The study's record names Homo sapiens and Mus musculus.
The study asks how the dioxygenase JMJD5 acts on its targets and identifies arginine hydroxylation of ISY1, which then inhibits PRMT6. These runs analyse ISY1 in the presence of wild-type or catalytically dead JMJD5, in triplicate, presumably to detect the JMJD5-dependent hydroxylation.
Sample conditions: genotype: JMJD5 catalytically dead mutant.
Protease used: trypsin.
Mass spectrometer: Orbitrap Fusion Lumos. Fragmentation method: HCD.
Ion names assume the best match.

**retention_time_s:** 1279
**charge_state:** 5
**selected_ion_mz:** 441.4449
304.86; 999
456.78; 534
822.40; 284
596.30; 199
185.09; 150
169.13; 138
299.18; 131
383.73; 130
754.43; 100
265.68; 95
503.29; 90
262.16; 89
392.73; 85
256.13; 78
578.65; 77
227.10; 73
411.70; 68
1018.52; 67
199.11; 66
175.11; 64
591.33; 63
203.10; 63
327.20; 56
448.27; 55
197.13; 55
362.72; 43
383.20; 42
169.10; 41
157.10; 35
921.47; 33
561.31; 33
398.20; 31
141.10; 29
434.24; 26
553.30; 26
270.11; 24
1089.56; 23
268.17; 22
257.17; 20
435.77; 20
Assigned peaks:
265.68 → y4^2
456.78 → y7^2
304.86 → y7^3
591.33 → y10^2
754.43 → y13^2
503.29 → y13^3
578.65 → y15^3
203.10 → b2
257.17 → y4-17^2
448.27 → y7-17^2
185.09 → b2-18
256.13 → b3-18
175.11 → a2
141.10 → internal AP-28
169.10 → internal AP
169.13 → internal PV-28
197.13 → internal PV
199.11 → internal PT
227.10 → internal PE
268.17 → internal APV
270.11 → internal PGD
327.20 → internal PTK
383.20 → internal PRE
398.20 → internal KPGD
553.30 → internal PEPTK
596.30 → internal PTKPGD
Suggested sequence: TTAPVPEPTKPGDPREARRK
Est. probability: 90%
Competing matches: -
PTMs: none
Theoretical neutral mass: 2202.1869 Da
Error: +0.5 ppm
Matched intensity: 75%
Backbone bonds with an ion: 6 of 19
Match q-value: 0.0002
From protein: Zinc finger CCCH domain-containing protein 18 (ZC3H18, Q86VM9)
Position in protein: 652-671
Organism: Homo sapiens
Neutral mass: 2202.188 Da
Order not fixed by the main ion series: A3-V5, P6-E7, P8-K10, P11-D13, P14-E16, A17-K20